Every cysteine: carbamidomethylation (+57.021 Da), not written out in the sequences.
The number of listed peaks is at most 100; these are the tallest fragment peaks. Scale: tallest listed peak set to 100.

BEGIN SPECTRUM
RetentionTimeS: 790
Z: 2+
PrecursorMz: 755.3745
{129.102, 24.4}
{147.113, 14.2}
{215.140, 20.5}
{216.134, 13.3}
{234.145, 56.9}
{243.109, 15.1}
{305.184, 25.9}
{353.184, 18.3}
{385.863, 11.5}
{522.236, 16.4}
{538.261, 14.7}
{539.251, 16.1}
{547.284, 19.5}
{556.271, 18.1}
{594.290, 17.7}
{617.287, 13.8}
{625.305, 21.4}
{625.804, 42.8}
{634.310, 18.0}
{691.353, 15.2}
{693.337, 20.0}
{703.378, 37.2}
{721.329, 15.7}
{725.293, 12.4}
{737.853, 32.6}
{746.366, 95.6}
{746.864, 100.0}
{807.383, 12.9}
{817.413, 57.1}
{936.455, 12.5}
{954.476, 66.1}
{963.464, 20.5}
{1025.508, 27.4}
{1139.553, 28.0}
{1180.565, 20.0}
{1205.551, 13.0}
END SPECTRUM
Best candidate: ELQNAHNGVNQASK
P(correct): 0.99
Mods: none
Molecular formula: C61H100N22O23
Precursor mass error: +0.8 ppm
Cleavages seen: 11 of 13
Protein: Suprabasin (SBSN, Q6UWP8)
Position in protein: 526-539
Organism: Homo sapiens
Residues whose order the peaks leave open: E1-L2, G8-V9
Interpreted peaks:
y1-H2O: 129.102
y1: 147.113
a2: 215.140
y2-H2O: 216.134
y2: 234.145
int QN: 243.109
y3: 305.184
b3-H2O: 353.184
b5-H2O: 538.261
b10²⁺: 539.251
y5: 547.284
b5: 556.271
b11-H2O²⁺: 594.290
y12-H2O²⁺: 625.305
y12-NH3²⁺: 625.804
y12²⁺: 634.310
b6: 693.337
y7: 703.378
parent-H2O²⁺: 746.366
parent-NH3²⁺: 746.864
b7: 807.383
y8: 817.413
y9-H2O: 936.455
y9: 954.476
b9: 963.464
y10: 1025.508
y11: 1139.553
b11: 1205.551

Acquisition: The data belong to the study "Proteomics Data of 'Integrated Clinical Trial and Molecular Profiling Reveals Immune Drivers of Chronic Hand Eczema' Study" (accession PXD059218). Organism: Homo sapiens. Sample details: material: skin. The protease here was trypsin. MS instrument: Orbitrap Exploris 480 | fragmentation: HCD.